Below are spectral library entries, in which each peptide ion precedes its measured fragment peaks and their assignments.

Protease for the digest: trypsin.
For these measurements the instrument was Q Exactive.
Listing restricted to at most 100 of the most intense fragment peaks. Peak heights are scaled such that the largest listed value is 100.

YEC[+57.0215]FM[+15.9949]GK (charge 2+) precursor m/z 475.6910
155.08 42
159.08 12
171.42 6
172.11 6
175.12 10
186.12 13 y2-H2O
202.09 17
204.13 77 y2
218.06 15
221.13 15
240.14 8
249.13 9
261.16 17
265.12 100 a2
272.07 8
280.11 8
284.16 9
287.17 28 y3-CH4SO
291.17 8
292.17 11
293.11 29 b2
351.17 33 y3
357.69 15
367.20 45
390.24 9
480.28 10
481.24 17
488.28 13
498.24 17 y4
524.16 11
581.34 9
594.27 63 y5-CH4SO
641.26 16
652.21 12
658.27 59 y5
668.36 50
714.39 11
723.32 51 y6-CH4SO
724.31 12
752.35 10
779.40 30
787.31 34 y6
796.43 16
Estimated confidence: firm